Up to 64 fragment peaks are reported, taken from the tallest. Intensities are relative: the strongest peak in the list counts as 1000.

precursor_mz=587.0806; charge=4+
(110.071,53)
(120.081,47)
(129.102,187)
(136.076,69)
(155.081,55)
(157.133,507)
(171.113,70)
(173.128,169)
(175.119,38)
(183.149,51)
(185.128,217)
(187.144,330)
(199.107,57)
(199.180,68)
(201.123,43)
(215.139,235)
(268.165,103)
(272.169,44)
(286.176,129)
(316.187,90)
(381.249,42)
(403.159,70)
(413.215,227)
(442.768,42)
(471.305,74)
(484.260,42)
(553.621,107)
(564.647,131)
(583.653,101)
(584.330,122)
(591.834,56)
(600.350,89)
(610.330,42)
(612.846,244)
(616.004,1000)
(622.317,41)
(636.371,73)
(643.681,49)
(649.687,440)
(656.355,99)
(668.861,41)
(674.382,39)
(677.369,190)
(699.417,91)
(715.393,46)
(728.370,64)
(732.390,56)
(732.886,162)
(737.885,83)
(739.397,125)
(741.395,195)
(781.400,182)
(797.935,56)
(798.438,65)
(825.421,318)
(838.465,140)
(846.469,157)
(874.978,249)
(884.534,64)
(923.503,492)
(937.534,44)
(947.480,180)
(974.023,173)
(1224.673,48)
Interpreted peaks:
- y1, 175.119
- y2, 272.169
- y4, 471.305
- y5, 600.350
- y6, 699.417
- y8, 884.534
- y8^2, 442.768
- y10^2, 584.330
- y11, 1224.673
- y11^2, 612.846
- y12^2, 677.369
- y13^2, 741.395
- y14^2, 797.935
- y15^2, 846.469
- y15^3, 564.647
- y16^2, 874.978
- y16^3, 583.653
- y17^2, 923.503
- y17^3, 616.004
- y18^2, 974.023
- y18^3, 649.687
- b2, 185.128
- b3, 286.176
- y12-17^2, 668.861
- y13-18^2, 732.390
- y13-17^2, 732.886
- b3-18, 268.165
- b4-18, 381.249
- b7-18, 636.371
- a2, 157.133
- PG internal, 155.081
- TP-28 internal, 171.113
- IT-28 internal, 187.144
- TP internal, 199.107
- IT internal, 215.139
- TIT internal, 316.187
- PGPIQE internal, 622.317
- y14^2 isotope, 798.438
Proposed peptides: {"AITITPGPIQEGPWGKVEKAPR": "99%"}
Modifications: none; Formula: C107H173N29O30; Calculated monoisotopic mass: 2344.2903 Da; Mass error: +1.3 ppm; Bonds covered: 17 of 21; Protein: NADH-quinone oxidoreductase subunit I (nuoI, B2ULY5); Protein positions: 101-122; Species: Akkermansia muciniphila; Measured neutral mass: 2344.293 Da; Order not shown by the fragments: A1-I2, P13-W14, G15-K16, K19-A20
Probable co-eluting peptide: ADKPLDVVVPNLDNPR, charge 3, m/z 587.99; its peaks: y6 728.370, b7 739.397, y7 825.421, b8 838.465, b9 937.534

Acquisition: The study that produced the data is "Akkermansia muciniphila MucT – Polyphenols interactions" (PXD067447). Sample origin: Akkermansia muciniphila ATCC BAA-835. The sample: strain: MucT (ATCC BAA-835); material: cells; medium: basal medium; treatment: vehicle control; time: 12 h. The digesting enzyme was trypsin. Data were collected with HCD fragmentation on Orbitrap Exploris 480.